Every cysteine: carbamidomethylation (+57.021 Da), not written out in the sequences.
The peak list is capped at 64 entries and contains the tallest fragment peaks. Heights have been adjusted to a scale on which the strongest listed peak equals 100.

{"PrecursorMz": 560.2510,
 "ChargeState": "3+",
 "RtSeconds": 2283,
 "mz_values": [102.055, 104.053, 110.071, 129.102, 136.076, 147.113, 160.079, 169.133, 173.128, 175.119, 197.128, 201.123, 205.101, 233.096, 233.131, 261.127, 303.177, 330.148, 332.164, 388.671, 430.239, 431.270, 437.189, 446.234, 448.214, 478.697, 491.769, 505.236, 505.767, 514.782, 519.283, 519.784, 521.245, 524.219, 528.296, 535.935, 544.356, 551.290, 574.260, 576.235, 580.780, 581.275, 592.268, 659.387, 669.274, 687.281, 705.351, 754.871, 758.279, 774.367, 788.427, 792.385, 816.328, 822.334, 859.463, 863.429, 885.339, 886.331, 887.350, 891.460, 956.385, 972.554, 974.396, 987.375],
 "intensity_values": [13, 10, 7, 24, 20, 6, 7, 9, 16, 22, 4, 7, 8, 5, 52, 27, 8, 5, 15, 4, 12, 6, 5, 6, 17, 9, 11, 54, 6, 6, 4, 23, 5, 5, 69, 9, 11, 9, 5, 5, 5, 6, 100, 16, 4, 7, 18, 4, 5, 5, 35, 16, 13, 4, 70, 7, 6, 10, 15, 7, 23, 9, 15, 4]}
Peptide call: GNHQSYEASLSGGTDR - firm, 99%
Monoisotopic mass: 1677.7343 Da
Matched intensity: 38%
Neutral mass: 1677.731 Da
Residues whose order the peaks leave open: G1-Q4, G13-D15
What each peak is: y1+ (175.119) | y4+ (448.214) | y5+ (505.236) | y6+ (592.268) | y7+ (705.351) | y8+ (792.385) | b4+ (437.189) | b5+ (524.219) | b6+ (687.281) | b7+ (816.328) | b9+ (974.396) | y6-H2O+ (574.260) | y8-H2O+ (774.367) | b6-H2O+ (669.274) | b9-H2O+ (956.385) | b9-H2O++ (478.697) | immonium E (102.055) | immonium H (110.071) | immonium Y (136.076)
Likely co-fragmented peptide: M[Oxidation]LAEDLKQR (2+, m/z 560.29): b2+ (261.127) | y2+ (303.177) | b3+ (332.164) | y3+ (431.270) | y4+ (544.356) | b5+ (576.235) | y5+ (659.387) | y6+ (788.427) | y7+ (859.463)

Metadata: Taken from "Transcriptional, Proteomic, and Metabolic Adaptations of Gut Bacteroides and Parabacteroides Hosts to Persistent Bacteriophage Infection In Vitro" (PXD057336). The sample was digested using trypsin. For these measurements the instrument was Orbitrap Exploris 480 and fragmentation was done by HCD.